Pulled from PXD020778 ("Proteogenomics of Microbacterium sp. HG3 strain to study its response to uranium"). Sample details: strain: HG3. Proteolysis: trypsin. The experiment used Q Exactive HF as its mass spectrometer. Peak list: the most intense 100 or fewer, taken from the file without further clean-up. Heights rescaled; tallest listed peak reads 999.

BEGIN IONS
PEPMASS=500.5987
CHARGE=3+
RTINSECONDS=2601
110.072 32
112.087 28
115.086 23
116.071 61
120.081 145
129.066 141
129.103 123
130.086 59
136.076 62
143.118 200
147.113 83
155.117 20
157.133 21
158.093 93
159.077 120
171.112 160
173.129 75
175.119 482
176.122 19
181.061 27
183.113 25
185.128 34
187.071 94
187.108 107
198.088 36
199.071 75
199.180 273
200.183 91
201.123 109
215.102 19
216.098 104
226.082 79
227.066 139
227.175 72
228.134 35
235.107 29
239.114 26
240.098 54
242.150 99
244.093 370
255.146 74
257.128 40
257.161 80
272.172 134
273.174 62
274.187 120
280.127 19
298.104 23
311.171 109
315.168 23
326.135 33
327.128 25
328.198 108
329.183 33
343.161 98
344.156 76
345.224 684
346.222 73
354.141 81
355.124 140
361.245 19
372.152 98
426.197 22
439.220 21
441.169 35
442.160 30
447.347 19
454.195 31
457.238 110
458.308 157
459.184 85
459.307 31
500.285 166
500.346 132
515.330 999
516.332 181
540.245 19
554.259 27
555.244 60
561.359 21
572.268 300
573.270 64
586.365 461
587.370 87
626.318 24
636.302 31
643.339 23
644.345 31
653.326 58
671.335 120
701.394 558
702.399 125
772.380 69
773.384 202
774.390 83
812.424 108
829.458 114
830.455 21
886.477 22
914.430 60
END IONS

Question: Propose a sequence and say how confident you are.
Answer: LSQQDVQDAGIAVR [almost certain, 99%]

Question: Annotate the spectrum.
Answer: 175.119 -> y1, 274.187 -> y2, 345.224 -> y3, 458.308 -> y4, 515.330 -> y5, 586.365 -> y6, 701.394 -> y7, 829.458 -> y8, 201.123 -> b2, 329.183 -> b3, 457.238 -> b4, 572.268 -> b5, 671.335 -> b6, 914.430 -> b8, 158.093 -> y1-NH3, 257.161 -> y2-NH3, 328.198 -> y3-NH3, 812.424 -> y8-NH3, 183.113 -> b2-H2O, 311.171 -> b3-H2O, 554.259 -> b5-H2O, 555.244 -> b5-NH3, 653.326 -> b6-H2O, 173.129 -> a2, 643.339 -> a6, 129.066 -> AG internal, 143.118 -> GI-CO internal, 157.133 -> IA-CO internal, 159.077 -> DA-CO internal, 171.112 -> GI internal, 185.128 -> IA internal, 187.071 -> DA internal, 187.108 -> DV-CO internal, 198.088 -> SQ-H2O internal, 215.102 -> DV internal, 216.098 -> SQ internal, 228.134 -> VQ internal, 242.150 -> AGI internal, 244.093 -> QD internal, 343.161 -> QDV internal, 344.156 -> SQQ internal, 372.152 -> QQD internal, 459.184 -> SQQD internal, 112.087 -> immonium R-NH3, 176.122 -> y1+i, 459.307 -> y4+i, 516.332 -> y5+i, 573.270 -> b5+i, 587.370 -> y6+i, 702.399 -> y7+i, 830.455 -> y8+i

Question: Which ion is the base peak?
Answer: What appears at m/z 515.330 is y5, namely the last 5 residues (GIAVR), charge 1+.

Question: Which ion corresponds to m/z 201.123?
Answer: Ion: b2. m/z: 201.123. Corresponds to the first 2 residues (LS), charge 1+.